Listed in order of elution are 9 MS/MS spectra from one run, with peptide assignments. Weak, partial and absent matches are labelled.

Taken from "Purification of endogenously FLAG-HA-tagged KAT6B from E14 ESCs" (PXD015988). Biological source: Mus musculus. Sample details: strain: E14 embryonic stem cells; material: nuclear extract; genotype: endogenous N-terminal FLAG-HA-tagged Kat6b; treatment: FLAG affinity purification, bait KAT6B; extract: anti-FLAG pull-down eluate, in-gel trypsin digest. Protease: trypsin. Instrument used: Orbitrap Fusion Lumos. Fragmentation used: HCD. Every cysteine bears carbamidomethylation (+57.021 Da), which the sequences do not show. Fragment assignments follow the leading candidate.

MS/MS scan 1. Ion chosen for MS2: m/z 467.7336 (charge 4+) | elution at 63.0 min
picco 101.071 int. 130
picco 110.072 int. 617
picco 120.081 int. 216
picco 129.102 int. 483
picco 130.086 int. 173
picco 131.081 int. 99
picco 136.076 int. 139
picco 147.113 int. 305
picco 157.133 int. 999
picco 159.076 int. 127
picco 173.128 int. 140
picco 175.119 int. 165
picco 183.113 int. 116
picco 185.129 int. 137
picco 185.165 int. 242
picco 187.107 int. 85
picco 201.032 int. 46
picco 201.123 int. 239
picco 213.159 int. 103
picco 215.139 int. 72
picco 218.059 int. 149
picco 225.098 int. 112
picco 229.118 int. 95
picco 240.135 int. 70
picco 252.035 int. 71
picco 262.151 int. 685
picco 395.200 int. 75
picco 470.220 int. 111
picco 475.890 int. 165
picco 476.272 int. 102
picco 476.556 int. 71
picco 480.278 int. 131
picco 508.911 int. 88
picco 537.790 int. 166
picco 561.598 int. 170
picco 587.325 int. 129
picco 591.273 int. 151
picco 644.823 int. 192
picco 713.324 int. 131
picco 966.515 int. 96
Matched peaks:
imm(H) 110.072
internal SA-CO 131.081
a2 157.133
internal SA 159.076
internal IS-CO 173.128
y1 175.119
internal IS-H2O 183.113
b2 185.129
internal IS 201.123
internal HS 225.098
y2 262.151
y12 3+ 475.890
y13 3+ 508.911
y15 3+ 561.598
y5 591.273
y12 2+ 713.324
Sequence: AISAVHSLLCSHDVDSR via the M+1 peak
Reliability: more likely than not
Alternative assignments: none found
Neutral mass: 1866.905 Da (M+1 peak)

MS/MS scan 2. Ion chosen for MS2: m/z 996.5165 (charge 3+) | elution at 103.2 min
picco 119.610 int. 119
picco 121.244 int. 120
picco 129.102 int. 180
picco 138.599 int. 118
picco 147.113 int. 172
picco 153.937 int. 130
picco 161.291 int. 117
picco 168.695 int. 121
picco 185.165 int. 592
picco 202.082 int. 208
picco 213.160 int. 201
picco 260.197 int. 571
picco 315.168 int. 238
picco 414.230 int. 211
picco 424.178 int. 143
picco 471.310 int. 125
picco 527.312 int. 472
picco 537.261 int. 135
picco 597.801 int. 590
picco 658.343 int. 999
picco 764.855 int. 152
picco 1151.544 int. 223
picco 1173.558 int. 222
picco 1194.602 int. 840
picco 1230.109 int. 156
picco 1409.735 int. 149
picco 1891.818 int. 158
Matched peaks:
y1-H2O 129.102
y1 147.113
a2 185.165
internal SN 202.082
b2 213.160
y2 260.197
internal SNL 315.168
b4 414.230
b5 527.312
y11 2+ 597.801
y6 658.343
y21 2+ 1173.558
y11 1194.602
y22 2+ 1230.109
Sequence: IVSNLLGVEQ[+0.9840]DKLYAM[+15.9949]PPNDIPEGDIK via the M+2 peak
Reliability: about even
Alternative assignments: IVSNLLGVEQDKLYAM[+15.9949]PPNDIPEGDIK via the M+3 peak (about even)
A deamidated peptide is hard to tell from a heavier isotope of the unmodified one.
Species: Mus musculus | Neutral mass: 2986.528 Da (M+2 peak)

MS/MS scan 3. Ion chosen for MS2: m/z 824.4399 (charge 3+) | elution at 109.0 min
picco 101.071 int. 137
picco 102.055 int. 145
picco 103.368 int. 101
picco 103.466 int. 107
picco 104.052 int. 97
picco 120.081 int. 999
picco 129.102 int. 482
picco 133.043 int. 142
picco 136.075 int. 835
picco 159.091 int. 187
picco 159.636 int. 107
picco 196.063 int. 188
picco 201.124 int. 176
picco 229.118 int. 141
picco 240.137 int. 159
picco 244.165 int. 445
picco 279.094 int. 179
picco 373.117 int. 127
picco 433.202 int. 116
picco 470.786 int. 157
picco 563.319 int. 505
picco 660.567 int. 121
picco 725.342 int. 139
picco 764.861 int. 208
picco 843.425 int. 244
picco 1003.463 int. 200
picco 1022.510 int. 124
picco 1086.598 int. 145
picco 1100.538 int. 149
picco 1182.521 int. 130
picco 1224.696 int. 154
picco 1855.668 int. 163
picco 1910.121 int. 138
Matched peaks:
imm(Q) 101.071
imm(E) 102.055
imm(F) 120.081
y1-H2O 129.102
imm(C(cam)) 133.043
y2 244.165
b9 2+ 470.786
b11 2+ 563.319
y10 1086.598
b12 1224.696
Sequence: LRGQLTTAVNAVCPEAGLFLDPK via the M+1 peak
Reliability: about even
Alternative assignments: none found
Neutral mass: 2470.298 Da (M+1 peak)

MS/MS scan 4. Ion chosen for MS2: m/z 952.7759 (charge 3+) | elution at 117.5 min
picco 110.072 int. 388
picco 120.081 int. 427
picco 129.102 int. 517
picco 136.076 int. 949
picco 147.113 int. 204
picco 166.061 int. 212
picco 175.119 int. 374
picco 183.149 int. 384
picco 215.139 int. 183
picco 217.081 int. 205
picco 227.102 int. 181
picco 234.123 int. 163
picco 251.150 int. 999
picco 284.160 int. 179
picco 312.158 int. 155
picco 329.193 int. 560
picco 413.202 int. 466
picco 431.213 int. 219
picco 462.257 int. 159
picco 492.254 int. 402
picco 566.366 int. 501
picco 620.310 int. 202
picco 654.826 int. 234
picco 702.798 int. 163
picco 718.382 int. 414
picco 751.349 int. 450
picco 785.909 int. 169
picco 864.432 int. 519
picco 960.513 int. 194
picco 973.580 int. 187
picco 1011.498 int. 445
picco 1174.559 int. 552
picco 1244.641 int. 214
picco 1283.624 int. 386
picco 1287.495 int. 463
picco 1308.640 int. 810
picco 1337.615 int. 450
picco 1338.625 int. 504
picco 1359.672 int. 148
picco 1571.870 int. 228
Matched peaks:
imm(H) 110.072
imm(F) 120.081
imm(Y) 136.076
y1 175.119
internal TD 217.081
b2 251.150
y3-NH3 312.158
y3 329.193
y4 492.254
y5 620.310
b11 2+ 702.798
y6 751.349
y7 864.432
y8 1011.498
y9 1174.559
y10 1337.615
y10 13C 1338.625
Sequence: IHCETDEKDLYLYYFLMQYPGR via the M+2 peak
Reliability: almost certain
Alternative assignments: none found
Mods: only the fixed ones | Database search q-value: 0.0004 | Species: Mus musculus | Neutral mass: 2855.306 Da (M+2 peak)

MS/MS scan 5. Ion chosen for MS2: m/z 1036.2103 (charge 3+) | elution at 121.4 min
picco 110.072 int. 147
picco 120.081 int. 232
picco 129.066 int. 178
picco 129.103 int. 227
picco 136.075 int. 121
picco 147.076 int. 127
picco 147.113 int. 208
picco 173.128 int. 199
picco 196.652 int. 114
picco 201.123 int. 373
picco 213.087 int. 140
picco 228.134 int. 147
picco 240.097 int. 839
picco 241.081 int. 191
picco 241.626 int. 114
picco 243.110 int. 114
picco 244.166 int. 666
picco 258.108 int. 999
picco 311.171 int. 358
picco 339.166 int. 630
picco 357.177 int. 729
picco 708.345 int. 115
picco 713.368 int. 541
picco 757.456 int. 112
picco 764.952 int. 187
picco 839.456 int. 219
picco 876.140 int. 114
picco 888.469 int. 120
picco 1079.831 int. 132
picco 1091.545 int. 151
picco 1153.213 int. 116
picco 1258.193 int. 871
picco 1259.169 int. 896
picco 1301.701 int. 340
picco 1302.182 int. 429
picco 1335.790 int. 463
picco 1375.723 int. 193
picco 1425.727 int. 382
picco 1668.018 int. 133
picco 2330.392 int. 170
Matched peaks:
imm(H) 110.072
imm(F) 120.081
y1-H2O 129.103
y1 147.113
internal IS-CO 173.128
internal IS 201.123
internal QV 228.134
b2-H2O 240.097
b2-NH3 241.081
b2 258.108
b3-H2O 339.166
b3 357.177
y22 2+ 1258.193
y23 2+ 1301.701
y12 1335.790
Sequence: EQVFSPEAFQELDLHPHLISTINTVLK via the M+1 peak
Reliability: about even
Alternative assignments: none found
Neutral mass: 3105.609 Da (M+1 peak)

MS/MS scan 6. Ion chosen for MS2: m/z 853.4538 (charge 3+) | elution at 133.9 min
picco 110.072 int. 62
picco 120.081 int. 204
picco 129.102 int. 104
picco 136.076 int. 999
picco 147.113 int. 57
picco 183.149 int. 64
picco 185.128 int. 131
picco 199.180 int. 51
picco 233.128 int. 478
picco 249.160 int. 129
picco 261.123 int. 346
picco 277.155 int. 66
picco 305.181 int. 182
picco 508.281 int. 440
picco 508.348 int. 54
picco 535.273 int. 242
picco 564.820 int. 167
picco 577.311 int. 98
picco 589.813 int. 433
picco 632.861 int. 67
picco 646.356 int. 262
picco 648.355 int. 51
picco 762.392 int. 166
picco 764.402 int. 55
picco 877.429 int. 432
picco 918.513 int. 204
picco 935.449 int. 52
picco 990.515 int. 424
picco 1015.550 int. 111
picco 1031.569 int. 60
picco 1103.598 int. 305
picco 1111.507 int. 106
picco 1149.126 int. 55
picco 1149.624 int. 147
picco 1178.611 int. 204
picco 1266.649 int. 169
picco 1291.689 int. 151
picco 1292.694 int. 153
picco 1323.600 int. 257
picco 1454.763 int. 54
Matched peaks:
imm(H) 110.072
y1-H2O 129.102
imm(Y) 136.076
y1 147.113
internal AL 185.128
a2 233.128
internal IY-CO 249.160
b2 261.123
internal IY 277.155
y3 305.181
y5 535.273
internal PASIHA 577.311
b11 2+ 589.813
b12 2+ 646.356
y6 648.355
y7 762.392
y8 877.429
y9 990.515
y10 1103.598
y21 2+ 1149.126
y21 2+ 13C 1149.624
b11 1178.611
y11 1266.649
b12 1291.689
b12 13C 1292.694
b13 1454.763
Sequence: YPPASIHALLDIYLLDNITEASK via the M+1 peak
Reliability: almost certain
Alternative assignments: none found
Mods: none | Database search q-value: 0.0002 | Species: Mus musculus | Neutral mass: 2557.340 Da (M+1 peak)

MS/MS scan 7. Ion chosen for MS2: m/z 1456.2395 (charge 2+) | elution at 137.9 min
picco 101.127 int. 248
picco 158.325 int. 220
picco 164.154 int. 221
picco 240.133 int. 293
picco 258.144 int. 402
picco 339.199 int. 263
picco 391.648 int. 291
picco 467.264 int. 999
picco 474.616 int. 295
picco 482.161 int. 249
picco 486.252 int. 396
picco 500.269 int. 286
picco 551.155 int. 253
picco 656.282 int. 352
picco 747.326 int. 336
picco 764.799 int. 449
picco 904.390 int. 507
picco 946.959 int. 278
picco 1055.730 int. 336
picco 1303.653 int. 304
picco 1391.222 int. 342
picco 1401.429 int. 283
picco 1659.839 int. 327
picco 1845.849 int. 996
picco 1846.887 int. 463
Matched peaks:
b3-H2O 240.133
b3 258.144
b4-H2O 339.199
internal PAAVQ 467.264
b5 486.252
y5 656.282
y7 904.390
y15 1846.887
Sequence: SAVVELPAAVQPQ[+0.9840]SFQQILTFCYTGR
Reliability: less likely
Alternative assignments: SAVVELPAAVQPQSFQQ[+0.9840]ILTFCYTGR (less likely); SAVVELPAAVQPQSFQ[+0.9840]QILTFCYTGR (less likely)
Neutral mass: 2910.464 Da

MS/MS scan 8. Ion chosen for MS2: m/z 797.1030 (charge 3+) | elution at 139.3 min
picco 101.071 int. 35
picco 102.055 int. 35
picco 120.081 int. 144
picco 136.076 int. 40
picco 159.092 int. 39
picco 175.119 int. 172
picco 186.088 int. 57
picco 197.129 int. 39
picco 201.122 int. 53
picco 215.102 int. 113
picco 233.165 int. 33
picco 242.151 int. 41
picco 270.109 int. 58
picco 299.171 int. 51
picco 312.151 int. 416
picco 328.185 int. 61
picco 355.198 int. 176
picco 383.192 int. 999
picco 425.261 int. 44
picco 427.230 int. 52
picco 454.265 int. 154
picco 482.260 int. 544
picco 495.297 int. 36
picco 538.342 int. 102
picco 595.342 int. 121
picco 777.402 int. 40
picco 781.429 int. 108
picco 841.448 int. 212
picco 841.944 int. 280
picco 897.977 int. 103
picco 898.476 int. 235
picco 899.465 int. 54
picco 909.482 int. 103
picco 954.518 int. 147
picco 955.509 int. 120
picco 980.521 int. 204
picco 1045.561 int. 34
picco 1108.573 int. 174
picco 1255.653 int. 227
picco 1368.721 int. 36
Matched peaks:
imm(Q) 101.071
imm(F) 120.081
y1 175.119
internal GQ 186.088
b2 197.129
internal GQL 299.171
b3 312.151
a4 355.198
b4 383.192
y3 425.261
a5 454.265
b5 482.260
y4 538.342
b6 595.342
y13 2+ 777.402
y6 781.429
y15 2+ 841.448
y15 2+ 13C 841.944
y16 2+ 897.977
y7 909.482
y17 2+ 954.518
y8 980.521
y9 1108.573
y10 1255.653
y11 1368.721
Sequence: [+26.0157]-LGDAVILGAGQLFQAQQDLLHR
Reliability: highly likely
Alternative assignments: none found
Mods: an acetaldehyde adduct on the N-terminus | Mass error: -1.8 ppm | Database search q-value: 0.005 | Species: Mus musculus | Neutral mass: 2388.287 Da

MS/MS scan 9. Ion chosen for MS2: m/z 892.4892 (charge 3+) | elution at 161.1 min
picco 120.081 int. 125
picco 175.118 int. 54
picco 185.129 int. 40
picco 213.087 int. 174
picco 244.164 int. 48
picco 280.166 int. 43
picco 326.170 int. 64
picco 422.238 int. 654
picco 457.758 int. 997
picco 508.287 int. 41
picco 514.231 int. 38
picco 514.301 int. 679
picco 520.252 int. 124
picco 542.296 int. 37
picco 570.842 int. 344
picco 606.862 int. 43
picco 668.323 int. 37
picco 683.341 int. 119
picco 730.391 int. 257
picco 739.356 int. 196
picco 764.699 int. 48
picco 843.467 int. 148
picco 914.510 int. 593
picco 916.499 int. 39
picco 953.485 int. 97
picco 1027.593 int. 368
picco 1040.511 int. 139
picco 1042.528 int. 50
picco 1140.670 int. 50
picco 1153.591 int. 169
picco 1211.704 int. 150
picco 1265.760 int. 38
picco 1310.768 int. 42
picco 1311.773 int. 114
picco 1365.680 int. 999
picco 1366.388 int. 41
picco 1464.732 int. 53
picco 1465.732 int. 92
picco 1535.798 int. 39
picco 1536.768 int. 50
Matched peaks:
y1 175.118
internal AI 185.129
internal DP 213.087
internal IDP 326.170
b8 2+ 422.238
b9 2+ 457.758
y4 508.287
b10 2+ 514.301
b5 520.252
b11 2+ 570.842
y5 668.323
y12 2+ 683.341
b7 730.391
y6 739.356
b8 843.467
b9 914.510
y8 953.485
b10 1027.593
y9 1040.511
b11 1140.670
y10 1153.591
b12 1211.704
b13 1310.768
y12 1365.680
y13 1464.732
y13 13C 1465.732
y14 1535.798
Sequence: [+26.0157]-HGAIDPLLALLAVPDLSTLACGYLR
Reliability: less likely
Alternative assignments: none found
Neutral mass: 2674.446 Da